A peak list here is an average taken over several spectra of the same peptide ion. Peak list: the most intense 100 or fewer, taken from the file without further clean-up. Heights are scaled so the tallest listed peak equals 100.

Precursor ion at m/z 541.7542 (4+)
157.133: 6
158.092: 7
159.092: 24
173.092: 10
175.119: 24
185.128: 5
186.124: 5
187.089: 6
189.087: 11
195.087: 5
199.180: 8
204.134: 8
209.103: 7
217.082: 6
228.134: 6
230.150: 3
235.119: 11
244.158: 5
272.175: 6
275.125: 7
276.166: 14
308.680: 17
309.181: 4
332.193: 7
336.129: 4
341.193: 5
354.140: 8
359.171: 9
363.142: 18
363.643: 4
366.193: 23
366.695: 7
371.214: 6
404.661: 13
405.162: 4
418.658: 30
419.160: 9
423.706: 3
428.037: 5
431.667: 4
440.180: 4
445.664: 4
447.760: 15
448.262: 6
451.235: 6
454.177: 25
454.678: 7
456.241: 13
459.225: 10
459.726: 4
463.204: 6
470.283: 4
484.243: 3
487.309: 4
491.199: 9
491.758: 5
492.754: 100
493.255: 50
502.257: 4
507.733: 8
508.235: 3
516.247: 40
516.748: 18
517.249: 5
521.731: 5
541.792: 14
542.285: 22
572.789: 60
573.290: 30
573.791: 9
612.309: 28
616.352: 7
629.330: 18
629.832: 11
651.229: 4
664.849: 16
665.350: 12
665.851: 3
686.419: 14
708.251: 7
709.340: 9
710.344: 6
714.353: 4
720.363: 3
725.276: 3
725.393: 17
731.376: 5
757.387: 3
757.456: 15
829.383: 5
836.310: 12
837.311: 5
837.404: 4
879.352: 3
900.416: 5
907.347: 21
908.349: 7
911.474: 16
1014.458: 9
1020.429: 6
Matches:
- SEHHC(+57.02)GQAIINADDEVGRR | 0.99
Mods: carbamidomethylation on C5
Elemental formula: C86H138N32O32S
Monoisotopic mass: 2162.9876 Da
Backbone bonds with an ion: 15 of 18
Protein: UDP-N-acetylmuramoyl-L-alanyl-D-glutamate--2,6-diaminopimelate ligase (murE, P22188)
Location: 230-248
Protein's organism: Escherichia coli
Residues whose order the peaks leave open: S1-E2, V16-R18
Fragment annotation: 157.133 is int(AI-CO); 158.092 is y1-NH3; 175.119 is y1; 185.128 is int(AI); 189.087 is a2; 217.082 is b2; 228.134 is int(IN); 244.158 is y4++; 275.125 is int(HH); 308.680 is y5++; 309.181 is y5++ iso1; 336.129 is b3-H2O; 354.140 is b3; 366.193 is y6++; 366.695 is y6++ iso1; 371.214 is y3-NH3; 418.658 is b7++; 419.160 is b7++ iso1; 423.706 is y7++; 445.664 is b8-NH3++; 454.177 is b8++; 454.678 is b8++ iso1; 459.225 is y8++; 459.726 is y8++ iso1; 463.204 is a4; 470.283 is y4-NH3; 487.309 is y4; 491.199 is b4; 507.733 is y9-NH3++; 508.235 is y9-NH3++ iso1; 516.247 is y9++; 516.748 is y9++ iso1; 517.249 is y9++ iso2; 572.789 is y10++; 573.290 is y10++ iso1; 573.791 is y10++ iso2; 616.352 is y5; 629.330 is y11++; 629.832 is y11++ iso1; 651.229 is b5; 664.849 is y12++; 665.350 is y12++ iso1; 665.851 is y12++ iso2; 708.251 is b6; 714.353 is y6-NH3; 720.363 is y13-NH3++; 731.376 is y6; 757.387 is y14++; 829.383 is y7-NH3; 836.310 is b7; 837.311 is b7 iso1; 837.404 is y15++; 879.352 is a8; 900.416 is y8-NH3; 907.347 is b8; 908.349 is b8 iso1; 1014.458 is y9-NH3; 1020.429 is b9

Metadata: Organism(s): Escherichia coli. Frag. method: HCD.